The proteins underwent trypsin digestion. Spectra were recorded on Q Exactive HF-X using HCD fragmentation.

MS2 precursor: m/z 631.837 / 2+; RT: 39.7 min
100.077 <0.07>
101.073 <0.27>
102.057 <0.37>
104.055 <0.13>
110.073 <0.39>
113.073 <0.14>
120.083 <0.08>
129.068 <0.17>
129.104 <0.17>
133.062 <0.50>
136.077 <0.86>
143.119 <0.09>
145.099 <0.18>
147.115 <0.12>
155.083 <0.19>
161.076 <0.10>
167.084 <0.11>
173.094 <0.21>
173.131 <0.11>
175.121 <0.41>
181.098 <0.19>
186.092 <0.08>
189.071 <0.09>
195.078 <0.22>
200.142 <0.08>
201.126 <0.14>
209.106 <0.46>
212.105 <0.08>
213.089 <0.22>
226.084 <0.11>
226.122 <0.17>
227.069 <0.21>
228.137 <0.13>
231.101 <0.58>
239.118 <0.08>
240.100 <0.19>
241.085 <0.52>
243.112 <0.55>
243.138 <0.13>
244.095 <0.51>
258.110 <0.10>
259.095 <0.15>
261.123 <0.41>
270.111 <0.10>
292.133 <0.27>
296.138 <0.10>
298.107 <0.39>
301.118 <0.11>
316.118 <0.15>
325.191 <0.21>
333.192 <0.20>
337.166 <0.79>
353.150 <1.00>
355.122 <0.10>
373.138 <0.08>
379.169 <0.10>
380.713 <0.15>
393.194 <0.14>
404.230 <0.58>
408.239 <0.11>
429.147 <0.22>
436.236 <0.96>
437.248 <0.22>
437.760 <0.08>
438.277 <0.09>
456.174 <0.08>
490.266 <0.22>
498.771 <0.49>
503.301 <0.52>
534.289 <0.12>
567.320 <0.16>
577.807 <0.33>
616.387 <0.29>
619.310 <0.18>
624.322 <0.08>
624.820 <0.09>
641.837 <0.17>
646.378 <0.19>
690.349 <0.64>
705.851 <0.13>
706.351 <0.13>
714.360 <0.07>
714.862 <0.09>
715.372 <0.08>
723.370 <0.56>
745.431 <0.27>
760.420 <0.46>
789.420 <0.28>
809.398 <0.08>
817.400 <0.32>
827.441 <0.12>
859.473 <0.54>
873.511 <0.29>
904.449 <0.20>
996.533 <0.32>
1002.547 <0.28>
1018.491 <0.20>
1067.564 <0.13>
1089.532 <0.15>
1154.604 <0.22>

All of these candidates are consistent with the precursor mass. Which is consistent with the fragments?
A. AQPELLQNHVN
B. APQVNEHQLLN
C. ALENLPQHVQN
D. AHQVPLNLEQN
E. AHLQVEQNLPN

D fits best. Number of matched b and y ions: 1 for A, 1 for B, 3 for C, 11 for D and 2 for E.

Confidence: almost certain, 99%
Peak assignments:
- 436.24: b4+
- 337.17: b3+
- 243.11: y2-H2O+
- 244.10: y2-NH3+
- 133.06: y1+
- 209.11: b2+
- 760.42: b7+
- 261.12: y2+
- 110.07: immonium H
- 102.06: immonium E
- 873.51: b8+
- 1002.55: b9+
- 101.07: immonium Q
- 325.19: QVP internal
- 646.38: b6+
- 567.32: PLNLE internal
- 380.71: b7++
- 827.44: y7+
- 408.24: a4+
- 438.28: QVPL internal
- 373.14: y3-NH3+